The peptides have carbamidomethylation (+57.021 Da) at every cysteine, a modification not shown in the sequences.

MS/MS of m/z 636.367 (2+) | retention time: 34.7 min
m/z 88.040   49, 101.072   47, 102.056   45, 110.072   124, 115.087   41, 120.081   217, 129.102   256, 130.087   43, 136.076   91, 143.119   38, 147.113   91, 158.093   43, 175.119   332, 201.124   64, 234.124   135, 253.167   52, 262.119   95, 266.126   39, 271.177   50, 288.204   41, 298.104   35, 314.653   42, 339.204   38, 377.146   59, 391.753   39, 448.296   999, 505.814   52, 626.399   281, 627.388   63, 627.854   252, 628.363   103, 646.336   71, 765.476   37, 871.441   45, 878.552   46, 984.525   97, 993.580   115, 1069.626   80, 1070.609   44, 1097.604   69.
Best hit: NFDLRPAGIIR (confidence 99%)
Formula: C57H94N18O15
Calculated monoisotopic mass: 1270.7146 Da
Cleavages seen: 7 of 10
Organism: Anaerostipes caccae
Precursor neutral mass: 1270.719 Da
Order not fixed by the main ion series: N1-F2, P6-G8
Matched peaks:
m/z 88.040   49 imm D, 101.072   47 unknown, 102.056   45 unknown, 110.072   124 unknown, 115.087   41 unknown, 120.081   217 imm F, 129.102   256 unknown, 130.087   43 unknown, 136.076   91 unknown, 143.119   38 unknown, 147.113   91 unknown, 158.093   43 y(1)-NH3, 175.119   332 y(1), 201.124   64 unknown, 234.124   135 a(2), 253.167   52 unknown, 262.119   95 b(2), 266.126   39 unknown, 271.177   50 y(2)-NH3, 288.204   41 y(2), 298.104   35 unknown, 314.653   42 unknown, 339.204   38 internal-PAGI, 377.146   59 b(3), 391.753   39 y(7)^2, 448.296   999 y(8)^2, 505.814   52 y(9)^2, 626.399   281 y(6), 627.388   63 unknown, 627.854   252 prec-NH3^2, 628.363   103 unknown, 646.336   71 b(5), 765.476   37 y(7)-NH3, 871.441   45 b(8), 878.552   46 y(8)-NH3, 984.525   97 b(9), 993.580   115 y(9)-NH3, 1069.626   80 unknown, 1070.609   44 unknown, 1097.604   69 b(10).

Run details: Species in the dataset: Anaerostipes caccae and Pseudoramibacter alactolyticus. Experimental condition: material: cells; time: mid-exponential phase. The proteins underwent trypsin digestion. The measurements used Q Exactive as the mass spectrometer and HCD for fragmentation.